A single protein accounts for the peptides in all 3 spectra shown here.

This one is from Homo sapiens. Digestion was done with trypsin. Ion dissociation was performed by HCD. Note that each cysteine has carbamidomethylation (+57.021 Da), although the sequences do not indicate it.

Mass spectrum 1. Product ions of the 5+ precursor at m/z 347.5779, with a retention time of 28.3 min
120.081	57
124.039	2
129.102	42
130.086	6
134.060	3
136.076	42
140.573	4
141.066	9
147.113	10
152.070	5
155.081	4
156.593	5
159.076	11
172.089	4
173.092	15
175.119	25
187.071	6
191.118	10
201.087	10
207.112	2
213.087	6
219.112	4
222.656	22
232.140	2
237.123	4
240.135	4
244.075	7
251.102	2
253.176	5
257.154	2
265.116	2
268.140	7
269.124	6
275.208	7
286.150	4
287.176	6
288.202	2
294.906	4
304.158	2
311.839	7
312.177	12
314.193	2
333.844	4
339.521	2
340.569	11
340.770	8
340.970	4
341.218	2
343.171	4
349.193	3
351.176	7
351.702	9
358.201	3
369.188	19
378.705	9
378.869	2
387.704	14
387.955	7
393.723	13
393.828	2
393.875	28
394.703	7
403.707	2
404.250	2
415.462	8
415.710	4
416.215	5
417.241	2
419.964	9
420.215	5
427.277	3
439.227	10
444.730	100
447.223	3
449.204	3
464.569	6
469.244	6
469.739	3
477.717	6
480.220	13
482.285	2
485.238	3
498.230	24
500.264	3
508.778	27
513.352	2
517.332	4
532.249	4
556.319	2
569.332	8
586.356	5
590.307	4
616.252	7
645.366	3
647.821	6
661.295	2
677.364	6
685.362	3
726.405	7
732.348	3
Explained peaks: 175.119: y(1)+ +R; 222.656: y(3)++ +LR; 287.176: y(4)++ +E; 351.702: y(5)++ +E; 416.215: y(6)++ +E; 444.730: y(7)++ +G; 508.778: y(8)++ +K; 339.521: y(8)+++; 590.307: y(9)++ +Y; 393.875: y(9)+++; 647.821: y(10)++ +D; 464.569: y(11)+++ +P; 187.071: b(2)+ +GE; 343.171: b(3)+ +R; 172.089: b(3)++; 314.193: y(2)-NH3+; 427.277: y(3)-NH3+; 556.319: y(4)-NH3+; 685.362: y(5)-NH3+; 500.264: y(8)-NH3++; 269.124: b(5)-H2O++; 159.076: a(2)+; 369.188: internal RPD; 498.230: internal ERPD; 532.249: internal RPDY; 136.076: immonium Y
First choice: GERPDYKGEEELRR
How sure: confident

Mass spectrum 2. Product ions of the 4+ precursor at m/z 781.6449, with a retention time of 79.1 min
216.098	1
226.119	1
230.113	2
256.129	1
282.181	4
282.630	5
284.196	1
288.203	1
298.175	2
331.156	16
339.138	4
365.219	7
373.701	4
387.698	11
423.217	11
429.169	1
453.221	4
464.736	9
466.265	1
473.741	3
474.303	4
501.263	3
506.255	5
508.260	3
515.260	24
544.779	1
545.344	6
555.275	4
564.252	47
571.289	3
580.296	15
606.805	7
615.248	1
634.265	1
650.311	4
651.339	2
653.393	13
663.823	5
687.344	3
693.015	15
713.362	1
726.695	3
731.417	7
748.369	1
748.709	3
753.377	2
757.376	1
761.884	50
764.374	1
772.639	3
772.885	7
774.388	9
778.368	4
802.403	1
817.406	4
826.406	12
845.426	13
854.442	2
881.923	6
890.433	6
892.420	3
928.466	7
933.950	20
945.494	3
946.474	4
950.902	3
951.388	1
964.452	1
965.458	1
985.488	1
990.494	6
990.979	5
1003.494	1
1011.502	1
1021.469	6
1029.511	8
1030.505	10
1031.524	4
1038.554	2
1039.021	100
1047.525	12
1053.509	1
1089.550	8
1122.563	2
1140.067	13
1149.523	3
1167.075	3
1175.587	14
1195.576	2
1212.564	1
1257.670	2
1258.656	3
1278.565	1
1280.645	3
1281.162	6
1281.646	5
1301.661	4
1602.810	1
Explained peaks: 606.805: y(11)++; 663.823: y(12)++ +N; 713.362: y(13)++ +V; 761.884: y(14)++ +P; 508.260: y(14)+++; 826.406: y(15)++ +E; 890.433: y(16)++ +Q; 933.950: y(17)++ +S; 990.494: y(18)++ +L; 1039.021: y(19)++ +P; 693.015: y(19)+++; 1089.550: y(20)++ +T; 726.695: y(20)+++; 1140.067: y(21)++ +T; 1175.587: y(22)++ +A; 1280.645: y(24)++ +PL; 339.138: b(4)+; 564.252: b(6)+ +PQ; 282.630: b(6)++; 331.156: b(7)++ +P; 774.388: b(8)+ +L; 387.698: b(8)++; 845.426: b(9)+ +A; 423.217: b(9)++; 946.474: b(10)+ +T; 473.741: b(10)++; 1047.525: b(11)+ +T; 1257.670: b(13)+ +PL; 1195.576: y(11)-NH3+; 753.377: y(14)-NH3++; 817.406: y(15)-H2O++; 881.923: y(16)-NH3++; 1167.075: y(22)-NH3++; 928.466: b(10)-H2O+; 464.736: b(10)-H2O++; 1029.511: b(11)-H2O+; 1030.505: b(11)-NH3+; 515.260: b(11)-H2O++; 216.098: internal SQ; 226.119: internal PQ; 256.129: internal ASP; 282.181: internal PLA; 298.175: internal PLS; 555.275: internal PLSQE
First choice: HGGSPQPLATTPLSQEPVNPPSEASPTRDR
How sure: confident

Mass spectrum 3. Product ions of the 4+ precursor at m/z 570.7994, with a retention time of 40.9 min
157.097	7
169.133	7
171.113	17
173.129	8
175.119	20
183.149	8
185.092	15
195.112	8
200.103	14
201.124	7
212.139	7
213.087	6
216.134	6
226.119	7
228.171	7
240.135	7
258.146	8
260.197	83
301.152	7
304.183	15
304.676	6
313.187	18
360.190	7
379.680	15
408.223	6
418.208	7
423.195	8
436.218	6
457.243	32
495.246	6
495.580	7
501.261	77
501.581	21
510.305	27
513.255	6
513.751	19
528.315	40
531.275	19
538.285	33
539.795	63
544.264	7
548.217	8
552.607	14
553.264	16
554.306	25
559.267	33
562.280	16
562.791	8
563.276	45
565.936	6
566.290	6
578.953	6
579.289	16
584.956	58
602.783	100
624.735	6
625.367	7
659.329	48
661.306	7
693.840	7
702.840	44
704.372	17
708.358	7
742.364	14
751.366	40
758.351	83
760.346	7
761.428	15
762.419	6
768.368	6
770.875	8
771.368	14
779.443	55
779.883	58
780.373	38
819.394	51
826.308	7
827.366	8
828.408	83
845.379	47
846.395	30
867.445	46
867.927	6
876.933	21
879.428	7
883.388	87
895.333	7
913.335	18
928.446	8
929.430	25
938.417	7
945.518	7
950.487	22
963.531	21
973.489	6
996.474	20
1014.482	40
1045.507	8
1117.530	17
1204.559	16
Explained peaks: 501.261: y(4)+; 661.306: y(5)+ +C; 758.351: y(6)+ +P; 379.680: y(6)++; 845.379: y(7)+ +S; 423.195: y(7)++; 973.489: y(8)+ +K; 1117.530: y(10)+ +GS; 559.267: y(10)++; 1204.559: y(11)+ +S; 602.783: y(11)++; 659.329: y(12)++ +L; 702.840: y(13)++ +S; 751.366: y(14)++ +P; 779.883: y(15)++ +G; 828.408: y(16)++ +P; 552.607: y(16)+++; 876.933: y(17)++ +P; 584.956: y(17)+++; 228.171: b(2)+ +VK; 528.315: b(5)+ +AQT; 625.367: b(6)+ +P; 313.187: b(6)++; 779.443: b(8)+ +PG; 963.531: b(10)+ +PS; 258.146: y(2)-H2O+; 827.366: y(7)-H2O+; 693.840: y(13)-H2O++; 742.364: y(14)-H2O++; 770.875: y(15)-H2O++; 771.368: y(15)-NH3++; 819.394: y(16)-H2O++; 867.927: y(17)-H2O++; 510.305: b(5)-H2O+; 304.183: b(6)-H2O++; 304.676: b(6)-NH3++; 761.428: b(8)-H2O+; 762.419: b(8)-NH3+; 945.518: b(10)-H2O+; 566.290: precursor-H2O++++; 157.097: internal PS-CO; 173.129: internal SL-CO; 185.092: internal PS; 195.112: internal PP; 200.103: internal AQ; 201.124: internal SL; 216.134: internal SK; 226.119: internal PQ; 301.152: internal AQT; 360.190: internal SGSK; 436.218: internal PPGPS
First choice: VKAQTPPGPSLSGSKSPCPQEK
How sure: confident

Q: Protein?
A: Serine/arginine repetitive matrix protein 2 (SRRM2, Q9UQ35).